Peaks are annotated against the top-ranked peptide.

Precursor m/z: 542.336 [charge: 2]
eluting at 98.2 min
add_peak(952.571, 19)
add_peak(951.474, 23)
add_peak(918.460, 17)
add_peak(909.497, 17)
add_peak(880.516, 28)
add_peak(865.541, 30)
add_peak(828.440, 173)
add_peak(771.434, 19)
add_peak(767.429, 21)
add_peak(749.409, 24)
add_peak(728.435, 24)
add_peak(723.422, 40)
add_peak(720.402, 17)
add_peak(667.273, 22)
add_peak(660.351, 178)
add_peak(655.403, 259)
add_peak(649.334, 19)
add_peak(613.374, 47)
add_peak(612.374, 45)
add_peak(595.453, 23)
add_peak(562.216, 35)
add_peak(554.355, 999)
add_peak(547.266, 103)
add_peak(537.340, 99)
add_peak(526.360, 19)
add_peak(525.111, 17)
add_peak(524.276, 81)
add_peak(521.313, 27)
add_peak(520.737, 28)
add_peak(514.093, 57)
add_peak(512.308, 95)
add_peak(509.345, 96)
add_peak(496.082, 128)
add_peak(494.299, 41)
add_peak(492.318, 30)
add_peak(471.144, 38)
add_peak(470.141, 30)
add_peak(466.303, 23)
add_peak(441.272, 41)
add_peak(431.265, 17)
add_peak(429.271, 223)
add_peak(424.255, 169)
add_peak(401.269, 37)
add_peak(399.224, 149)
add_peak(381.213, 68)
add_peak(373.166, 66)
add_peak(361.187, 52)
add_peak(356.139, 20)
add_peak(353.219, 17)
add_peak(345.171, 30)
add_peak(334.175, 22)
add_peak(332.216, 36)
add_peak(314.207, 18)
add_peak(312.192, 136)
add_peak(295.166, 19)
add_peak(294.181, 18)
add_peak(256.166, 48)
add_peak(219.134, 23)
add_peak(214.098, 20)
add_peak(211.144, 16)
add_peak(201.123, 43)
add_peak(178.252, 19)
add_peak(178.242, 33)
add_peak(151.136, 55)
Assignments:
- y2-H2O, 201.123
- y2, 219.134
- TPL-H2O internal, 294.181
- TPL internal, 312.192
- y3-H2O, 314.207
- y3, 332.216
- TPLS internal, 399.224
- y4, 429.271
- LLDV internal, 441.272
- y5-H2O, 512.308
- a5, 526.360
- b5, 554.355
- b6, 655.403
- b8, 865.541
- b9, 952.571
Best match: LLLDVTPLSL, firm, 98%
Theoretical neutral mass: 1082.6587 Da
Bond coverage: 5 of 9
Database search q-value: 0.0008
Residues the ladder does not order: L1-V5
Likely co-fragmented peptide: ALAPALWWGV [z=2] - b3 256.166, b4 353.219, y3 361.187, b5 424.255, b6 537.340, y4 547.266, y5 660.351, b7 723.422, y7 828.440, b8 909.497

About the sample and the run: The sample is from Homo sapiens. Conditions of this sample: material: CD34-enriched hematopoietic progenitor cells from mobilized blood; clinical group: benign (no hematological malignancy); extract: HLA class I peptides (W6/32 immunoaffinity); method: nano-LC-MS/MS, Orbitrap Fusion Lumos, CID, positive. Which protease was used? None; the peptides were measured undigested. The method of fragmentation was CID.